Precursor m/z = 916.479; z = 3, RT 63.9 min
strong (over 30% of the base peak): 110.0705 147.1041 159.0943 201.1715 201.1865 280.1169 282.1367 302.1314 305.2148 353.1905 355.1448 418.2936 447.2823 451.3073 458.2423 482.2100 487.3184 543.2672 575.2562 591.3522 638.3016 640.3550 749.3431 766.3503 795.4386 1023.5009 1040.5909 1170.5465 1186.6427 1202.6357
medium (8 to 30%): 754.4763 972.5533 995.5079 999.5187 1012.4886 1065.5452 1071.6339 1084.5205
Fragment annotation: 482.2100 y3; 638.3016 y5; 749.3431 y6-17; 766.3503 y6; 972.5533 b6; 1023.5009 y9; 1071.6339 b7; 1170.5465 y10; 1186.6427 b8
Matches:
1. (ac)-AEPLK(itraq8)SVDYEVFGTVQGVC(cam)FR (prob. 90%)
Molecular formula: C117[13C]7H191N30[15N]O37S
Monoisotopic mass: 2746.3943 Da
Backbone bonds with an ion: 8 of 20
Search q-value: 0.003
Source protein: Acylphosphatase-2 (Acyp2, P35745)
Protein positions: 2-22
Order not fixed by the main ion series: A1-S6, Y9-V11, G13-V15, G17-V18, C19-R21

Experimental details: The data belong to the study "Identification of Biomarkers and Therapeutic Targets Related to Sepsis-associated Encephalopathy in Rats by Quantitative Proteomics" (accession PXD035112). Organism of origin: Rattus norvegicus. Sample details: strain: Sprague-Dawley; material: whole brain tissue; time: 24 h after surgery; mixed groups: cecal ligation and puncture sepsis and sham surgery. Enzyme: trypsin. Source instrument: TripleTOF 5600.